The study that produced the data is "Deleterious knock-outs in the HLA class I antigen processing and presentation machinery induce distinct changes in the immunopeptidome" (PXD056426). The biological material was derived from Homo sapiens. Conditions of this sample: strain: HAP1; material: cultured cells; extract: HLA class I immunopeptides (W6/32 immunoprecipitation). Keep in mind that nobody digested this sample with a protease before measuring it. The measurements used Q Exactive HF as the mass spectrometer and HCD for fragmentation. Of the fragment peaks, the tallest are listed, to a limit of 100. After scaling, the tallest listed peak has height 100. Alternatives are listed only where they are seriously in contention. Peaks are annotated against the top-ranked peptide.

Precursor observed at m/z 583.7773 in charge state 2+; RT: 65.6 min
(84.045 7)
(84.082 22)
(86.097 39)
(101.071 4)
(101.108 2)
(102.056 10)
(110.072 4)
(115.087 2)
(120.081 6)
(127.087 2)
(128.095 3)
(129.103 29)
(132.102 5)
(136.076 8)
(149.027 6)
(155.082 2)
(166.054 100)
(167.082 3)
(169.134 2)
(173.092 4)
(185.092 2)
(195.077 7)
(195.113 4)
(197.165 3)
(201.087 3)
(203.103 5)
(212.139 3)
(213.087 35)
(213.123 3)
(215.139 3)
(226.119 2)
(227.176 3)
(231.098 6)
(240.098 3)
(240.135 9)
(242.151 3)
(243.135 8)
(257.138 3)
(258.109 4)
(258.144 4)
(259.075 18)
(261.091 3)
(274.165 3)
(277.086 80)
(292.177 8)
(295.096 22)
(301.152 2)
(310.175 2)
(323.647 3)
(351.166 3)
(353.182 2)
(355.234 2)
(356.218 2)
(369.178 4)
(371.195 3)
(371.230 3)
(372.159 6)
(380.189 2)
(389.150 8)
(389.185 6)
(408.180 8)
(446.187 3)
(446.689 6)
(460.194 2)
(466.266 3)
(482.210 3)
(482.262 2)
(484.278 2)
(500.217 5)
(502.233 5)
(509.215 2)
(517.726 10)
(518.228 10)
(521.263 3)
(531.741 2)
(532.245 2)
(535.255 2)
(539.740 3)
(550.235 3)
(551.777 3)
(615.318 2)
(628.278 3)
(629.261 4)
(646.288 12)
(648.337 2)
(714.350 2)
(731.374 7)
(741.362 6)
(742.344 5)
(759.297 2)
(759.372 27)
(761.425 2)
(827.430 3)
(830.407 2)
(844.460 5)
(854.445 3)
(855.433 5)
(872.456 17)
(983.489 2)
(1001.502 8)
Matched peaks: 84.045 immonium E-H2O, 84.082 immonium K-NH3, 86.097 immonium L/I, 101.071 immonium Q, 101.108 a1, 102.056 immonium E, 166.054 y1, 215.139 int. LE-CO, 227.176 int. LL, 231.098 y2-CH4SO, 240.098 int. EQ-H2O, 240.135 b2-H2O, 242.151 int. QL, 243.135 int. LE, 258.109 int. EQ, 258.144 b2, 261.091 int. EM, 277.086 y2-H2O, 295.096 y2, 323.647 b5++, 353.182 int. EQL-H2O, 355.234 int. QLL, 356.218 int. LLE, 371.195 int. EQL, 372.159 b3-NH3, 380.189 b6++, 389.150 int. MEQ, 389.185 b3, 408.180 y3, 484.278 int. EQLL, 500.217 b4-H2O, 502.233 int. MEQL, 518.228 b4, 521.263 y4, 551.777 prec-CH4SO++, 628.278 b5-H2O, 629.261 b5-NH3, 646.288 b5, 731.374 a6, 741.362 b6-H2O, 742.344 b6-NH3, 759.372 b6, 844.460 a7, 854.445 b7-H2O, 855.433 b7-NH3, 872.456 b7, 983.489 b8-H2O, 1001.502 b8
Proposed peptides:
* KEMEQLLEM(+15.99) (very high, 99%)
Mods: oxidation on M9 | Mass error: +3.6 ppm | Cleavages seen: 7 of 8 | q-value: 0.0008 | Protein match: Small kinetochore-associated protein (KNSTRN, Q9Y448) | Location: 308-316 | Taxon: Homo sapiens | Order not fixed by the main ion series: K1-E2